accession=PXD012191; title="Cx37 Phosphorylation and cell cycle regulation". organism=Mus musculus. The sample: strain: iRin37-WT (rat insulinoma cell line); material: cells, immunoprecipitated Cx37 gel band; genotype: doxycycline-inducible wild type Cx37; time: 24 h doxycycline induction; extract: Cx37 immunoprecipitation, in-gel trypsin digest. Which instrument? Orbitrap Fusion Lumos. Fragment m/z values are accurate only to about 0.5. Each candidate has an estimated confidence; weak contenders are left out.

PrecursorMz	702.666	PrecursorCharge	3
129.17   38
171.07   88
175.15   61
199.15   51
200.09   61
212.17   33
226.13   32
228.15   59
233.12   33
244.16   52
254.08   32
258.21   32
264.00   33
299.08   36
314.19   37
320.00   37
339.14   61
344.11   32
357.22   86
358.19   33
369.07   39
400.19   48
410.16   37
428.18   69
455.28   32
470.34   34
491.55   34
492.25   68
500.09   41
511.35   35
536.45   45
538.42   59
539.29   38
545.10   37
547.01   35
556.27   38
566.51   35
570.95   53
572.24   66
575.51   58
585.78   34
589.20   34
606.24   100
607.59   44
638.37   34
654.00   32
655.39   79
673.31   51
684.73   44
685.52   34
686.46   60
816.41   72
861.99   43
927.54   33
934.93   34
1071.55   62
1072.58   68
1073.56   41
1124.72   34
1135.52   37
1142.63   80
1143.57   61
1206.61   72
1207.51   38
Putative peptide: [Gln->pyro-Glu]-QREELVQAVAAESQELS[Phospho]R
Confidence: 0.50
Peak labels: y1 = 175.15; b3++ = 199.15; a3 = 369.07; y3 = 455.28; y12++ = 684.73